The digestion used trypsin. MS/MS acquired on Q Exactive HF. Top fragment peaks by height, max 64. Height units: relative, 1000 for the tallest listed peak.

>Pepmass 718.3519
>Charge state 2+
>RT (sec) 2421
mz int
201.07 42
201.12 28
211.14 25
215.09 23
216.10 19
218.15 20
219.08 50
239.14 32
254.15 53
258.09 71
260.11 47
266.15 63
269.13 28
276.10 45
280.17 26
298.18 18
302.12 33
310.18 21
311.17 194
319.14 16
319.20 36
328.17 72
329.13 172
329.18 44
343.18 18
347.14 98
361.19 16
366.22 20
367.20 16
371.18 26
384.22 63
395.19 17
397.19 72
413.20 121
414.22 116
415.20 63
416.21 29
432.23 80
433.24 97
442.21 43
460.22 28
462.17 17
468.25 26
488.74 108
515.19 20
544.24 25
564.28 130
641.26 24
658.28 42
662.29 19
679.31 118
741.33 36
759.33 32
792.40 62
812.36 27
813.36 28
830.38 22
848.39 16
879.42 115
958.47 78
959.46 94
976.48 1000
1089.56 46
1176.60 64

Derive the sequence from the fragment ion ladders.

Neutral precursor mass: 1434.689 Da, from m/z 718.3519 at charge 2+.

Take water plus a proton (19.018) as the start and read the y series from the C-terminus:
y2 218.15: +199.13 = a gap consistent with A + K
y3 319.20: +101.05 = T
y4 433.24: +114.04 = N
y5 564.28: +131.04 = M
y6 679.31: +115.03 = D
y7 792.40: +113.09 = L/I
y8 879.42: +87.02 = S
y9 976.48: +97.06 = P
y10 1089.56: +113.08 = L/I
y11 1176.60: +87.04 = S
Last y ion to MH+: 259.10 = a gap consistent with C(+57.02) + V, or M + Q

b ions in order from the N-terminus, measured from a proton (1.007):
b? 260.11: +259.10 = a gap consistent with C(+57.02) + V, or M + Q
b? 347.14: +87.03 = S
b? 460.22: +113.08 = L/I

Sequence with mass gaps: (259.10 Da)SLPSLDMNT(199.13 Da). Read L as L or I.

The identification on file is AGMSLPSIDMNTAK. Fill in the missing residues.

The gap of 259.10 is AGM, calculated 259.099.
The gap of 199.13 is AK, calculated 199.132.
The peptide's calculated mass is 1434.685 Da.

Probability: 0.99
Annotation:
mz,ion
218.15,y2
319.20,y3
433.24,y4
564.28,y5
679.31,y6
792.40,y7
879.42,y8
976.48,y9
488.74,y9²⁺
1089.56,y10
1176.60,y11
260.11,b3
347.14,b4
460.22,b5
201.12,y2-NH3
416.21,y4-NH3
662.29,y6-NH3
958.47,y9-H2O
959.46,y9-NH3
329.13,b4-H2O
442.21,b5-H2O
319.14,a4
432.23,a5
201.07,internal MS-H2O
211.14,internal LP
216.10,internal NT
219.08,internal MS
258.09,internal GMS-H2O
276.10,internal GMS
280.17,internal SLP-H2O
298.18,internal SLP
413.20,internal PSID
462.17,internal DMNT
544.24,internal PSIDM
658.28,internal PSIDMN